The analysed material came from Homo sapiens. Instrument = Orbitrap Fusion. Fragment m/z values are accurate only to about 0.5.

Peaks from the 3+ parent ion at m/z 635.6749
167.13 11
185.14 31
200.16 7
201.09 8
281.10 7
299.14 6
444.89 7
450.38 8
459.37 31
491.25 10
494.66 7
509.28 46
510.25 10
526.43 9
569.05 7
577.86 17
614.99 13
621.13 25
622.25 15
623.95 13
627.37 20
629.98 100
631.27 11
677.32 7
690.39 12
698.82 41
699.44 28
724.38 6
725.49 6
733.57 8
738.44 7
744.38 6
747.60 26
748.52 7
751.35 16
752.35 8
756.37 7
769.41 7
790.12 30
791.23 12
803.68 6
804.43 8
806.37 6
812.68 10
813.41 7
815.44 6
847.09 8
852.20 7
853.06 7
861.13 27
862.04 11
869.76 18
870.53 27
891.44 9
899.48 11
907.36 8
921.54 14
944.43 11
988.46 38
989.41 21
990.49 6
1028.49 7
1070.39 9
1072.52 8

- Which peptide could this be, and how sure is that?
  R[+10.0083]NLDIER[+10.0083]PTYTNLNR[+10.0083]
Confidence in the match: 0.99

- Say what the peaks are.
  {"y1": 185.14, "y2": 299.14, "y4": 526.43, "y5": 627.37, "y6": 790.12, "y7": 891.44, "y8": 988.46, "y8++": 494.66, "y9++": 577.86, "y11++": 698.82, "y12++": 756.37, "y14++": 869.76, "b4": 509.28, "b6": 751.35, "b7++": 459.37, "y1-H2O": 167.13, "b4-H2O": 491.25, "b7-H2O": 899.48, "b7-H2O++": 450.38, "b12-H2O++": 738.44, "b12++ or y12-H2O++": 747.60, "b14++ or y14-H2O++": 861.13, "precursor-H2O+++": 629.98, "b4 iso1": 510.25, "b6 iso1": 752.35, "y6 iso1": 791.23, "y8 iso1": 989.41}

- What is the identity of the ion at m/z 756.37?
  Assignment for m/z 756.37: y12++, i.e. the last 12 residues (DIERPTYTNLNR), charge 2+.

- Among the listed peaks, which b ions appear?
  b4, b6 and b7.

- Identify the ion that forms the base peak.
  For m/z 629.98, the assignment is precursor-H2O+++: the whole peptide after loss of water.